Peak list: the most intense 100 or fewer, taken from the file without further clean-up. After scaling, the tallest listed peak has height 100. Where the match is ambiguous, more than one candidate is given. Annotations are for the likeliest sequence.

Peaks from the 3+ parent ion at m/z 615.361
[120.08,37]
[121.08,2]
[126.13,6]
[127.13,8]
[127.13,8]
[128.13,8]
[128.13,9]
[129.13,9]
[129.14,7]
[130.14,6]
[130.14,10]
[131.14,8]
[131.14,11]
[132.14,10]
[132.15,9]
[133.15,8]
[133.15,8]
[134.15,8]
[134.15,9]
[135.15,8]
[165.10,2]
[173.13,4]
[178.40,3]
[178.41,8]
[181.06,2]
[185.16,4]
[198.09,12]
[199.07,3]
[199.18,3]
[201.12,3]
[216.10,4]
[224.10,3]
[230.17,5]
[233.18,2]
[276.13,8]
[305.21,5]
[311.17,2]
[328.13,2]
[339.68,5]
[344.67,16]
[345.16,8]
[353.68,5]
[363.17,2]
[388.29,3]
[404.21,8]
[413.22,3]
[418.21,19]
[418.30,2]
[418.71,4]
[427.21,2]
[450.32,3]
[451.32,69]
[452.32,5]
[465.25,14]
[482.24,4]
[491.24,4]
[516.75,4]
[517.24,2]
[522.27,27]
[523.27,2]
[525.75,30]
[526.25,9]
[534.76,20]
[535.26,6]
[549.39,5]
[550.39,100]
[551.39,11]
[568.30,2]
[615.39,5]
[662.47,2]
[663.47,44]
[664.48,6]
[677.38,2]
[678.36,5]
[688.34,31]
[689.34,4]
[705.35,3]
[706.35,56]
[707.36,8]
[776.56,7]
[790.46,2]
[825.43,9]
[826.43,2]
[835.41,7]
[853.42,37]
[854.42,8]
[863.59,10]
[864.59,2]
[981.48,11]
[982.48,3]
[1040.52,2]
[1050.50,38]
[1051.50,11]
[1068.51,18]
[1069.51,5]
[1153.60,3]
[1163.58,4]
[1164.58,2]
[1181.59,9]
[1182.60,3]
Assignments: y1 (451.32) | y2 (550.39) | y3 (663.47) | y4 (776.56) | y5 (863.59) | b1 (465.25) | b2 (522.27) | b4 (706.35) | b5 (853.42) | b6 (981.48) | b7 (1068.51) | b8 (1181.59) | b4-H2O (688.34) | b5-H2O (835.41) | b7-H2O (1050.50) | b8-H2O (1163.58) | a4 (678.36) | a5 (825.43) | a7 (1040.52) | a8 (1153.60) | internal-SL-CO (173.13) | internal-QS-H2O (198.09) | internal-SL (201.12) | internal-QS (216.10) | internal-FQ (276.13) | internal-SFQ-H2O (345.16) | internal-SFQ (363.17) | Imm-F (120.08) | cleaved tag (305.21) | reporter ion (126.13) | reporter ion (127.13) | reporter ion (127.13) | reporter ion (128.13) | reporter ion (128.13) | reporter ion (129.13) | reporter ion (129.14) | reporter ion (130.14) | reporter ion (130.14) | reporter ion (131.14) | reporter ion (131.14) | reporter ion (132.14) | reporter ion (132.15) | reporter ion (133.15) | reporter ion (133.15) | reporter ion (134.15) | reporter ion (134.15) | reporter ion (135.15) | Imm-F isotope (121.08) | y1 isotope (452.32) | b2 isotope (523.27) | y2 isotope (551.39) | y3 isotope (664.48) | b4-H2O isotope (689.34) | b4 isotope (707.36) | a5 isotope (826.43) | b5 isotope (854.42) | y5 isotope (864.59) | b6 isotope (982.48) | b7-H2O isotope (1051.50) | b7 isotope (1069.51) | b8-H2O isotope (1164.58) | b8 isotope (1182.60)
Call: [+304.2071]-C[+57.0215]GPSFQSLIVK[+304.2071]
Estimated confidence: 99%
Modifications: a TMTpro tag on the N-terminus, carbamidomethylation on C1 and a TMTpro tag on K11 | Elemental formula: C71[13C]14H140N16[15N]4O22S | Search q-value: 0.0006 | Protein: TOM1-like protein 1 (TOM1L1, O75674) | Position in protein: 83-93 | Precursor neutral mass: 1843.061 Da | Cleavage: one end was not made by the enzyme | Order not shown by the fragments: P3-S4

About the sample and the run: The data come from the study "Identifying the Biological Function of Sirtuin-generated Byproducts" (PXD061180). The biological source of the sample is Homo sapiens. Sample conditions: strain: HCT116; material: cell lysate; extract: soluble fraction after 48-58 °C heat gradient; multiplexed treatments: water control, O-acetyl-ADP-ribose, ADP-ribose, nicotinamide, NAD, AMP (1 mM each). The peptides come from proteins digested with trypsin. Instrument: Orbitrap Fusion Lumos (fragmentation by HCD).